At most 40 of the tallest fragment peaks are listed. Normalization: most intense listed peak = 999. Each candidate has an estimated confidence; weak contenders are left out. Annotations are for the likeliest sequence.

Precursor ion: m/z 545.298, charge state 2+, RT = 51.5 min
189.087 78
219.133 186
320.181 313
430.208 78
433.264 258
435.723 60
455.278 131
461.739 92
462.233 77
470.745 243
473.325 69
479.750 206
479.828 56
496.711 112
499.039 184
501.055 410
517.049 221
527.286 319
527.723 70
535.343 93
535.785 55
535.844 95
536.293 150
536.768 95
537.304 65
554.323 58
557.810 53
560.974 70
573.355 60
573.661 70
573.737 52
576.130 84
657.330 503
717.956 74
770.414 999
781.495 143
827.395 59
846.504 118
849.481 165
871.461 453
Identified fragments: {"internal TS": 189.087, "y2": 219.133, "y3": 320.181, "y4": 433.264, "b9-H2O²⁺": 470.745, "b9²⁺": 479.750, "p-H2O²⁺": 536.293, "b6": 657.330, "b7": 770.414, "y8": 846.504, "b8": 871.461}
Best hit: NESRAVITSL (99%)
Modifications: none
Chemical formula: C45H80N14O17
Matched intensity: 53%
Bonds covered: 5 of 9
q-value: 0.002
From protein: Protein transport protein Sec24C (SEC24C, P53992)
Location: 592-601
Measured neutral mass: 1088.581 Da
Order not fixed by the main ion series: N1-E2, S3-V6

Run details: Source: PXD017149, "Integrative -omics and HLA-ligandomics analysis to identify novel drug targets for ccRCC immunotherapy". The material is from Homo sapiens. Sample details: material: tumor tissue; clinical group: clear cell renal cell carcinoma; extract: HLA class I peptides (W6/32 immunoprecipitation). No protease was added before measurement. Mass spectrometer: LTQ Orbitrap. Fragmentation method: CID.